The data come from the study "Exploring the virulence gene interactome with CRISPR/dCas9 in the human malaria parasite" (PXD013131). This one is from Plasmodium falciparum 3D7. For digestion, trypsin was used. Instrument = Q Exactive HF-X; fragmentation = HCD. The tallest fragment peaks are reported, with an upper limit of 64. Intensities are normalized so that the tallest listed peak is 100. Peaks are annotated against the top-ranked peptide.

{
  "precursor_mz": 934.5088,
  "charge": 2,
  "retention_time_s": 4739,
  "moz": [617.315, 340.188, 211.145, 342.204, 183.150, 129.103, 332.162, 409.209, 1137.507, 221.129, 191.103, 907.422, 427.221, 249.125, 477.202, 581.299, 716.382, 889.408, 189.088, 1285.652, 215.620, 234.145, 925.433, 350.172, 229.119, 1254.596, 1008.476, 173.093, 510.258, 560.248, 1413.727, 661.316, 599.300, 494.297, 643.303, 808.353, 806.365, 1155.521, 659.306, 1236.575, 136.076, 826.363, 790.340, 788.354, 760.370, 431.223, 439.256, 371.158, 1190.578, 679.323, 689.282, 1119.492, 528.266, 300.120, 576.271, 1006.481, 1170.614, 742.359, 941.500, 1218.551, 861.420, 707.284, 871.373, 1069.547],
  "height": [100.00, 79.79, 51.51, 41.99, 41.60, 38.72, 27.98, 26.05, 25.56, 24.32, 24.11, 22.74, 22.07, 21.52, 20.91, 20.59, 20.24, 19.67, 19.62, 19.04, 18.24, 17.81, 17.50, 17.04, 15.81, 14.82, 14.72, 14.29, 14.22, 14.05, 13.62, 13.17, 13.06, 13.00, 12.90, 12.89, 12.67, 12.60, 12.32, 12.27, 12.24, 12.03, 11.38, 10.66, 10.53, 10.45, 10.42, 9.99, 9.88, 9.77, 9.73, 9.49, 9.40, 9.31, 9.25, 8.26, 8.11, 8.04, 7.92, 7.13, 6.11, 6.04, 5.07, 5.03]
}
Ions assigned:
* 234.145 = y2 +SK
* 494.297 = y4 +FL
* 941.500 = y8
* 1069.547 = y9 +Q
* 1170.614 = y10 +T
* 1285.652 = y11 +D
* 1413.727 = y12 +K
* 229.119 = b2 +ID
* 342.204 = b3 +I
* 129.103 = y1-H2O
Suggested sequence: IDIIKDTQSFNVFLSK (prob. 0.90)
Chemical formula: C86H138N20O26; Calculated monoisotopic mass: 1867.0091 Da; Bond coverage: 9 of 15; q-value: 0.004; Protein match: Thioredoxin-like mero protein (PF3D7_1104400, Q8IIV8); Taxon: Plasmodium falciparum; Measured neutral mass: 1867.003 Da; Residues the ladder does not order: I1-D2, S9-V12, F13-L14, S15-K16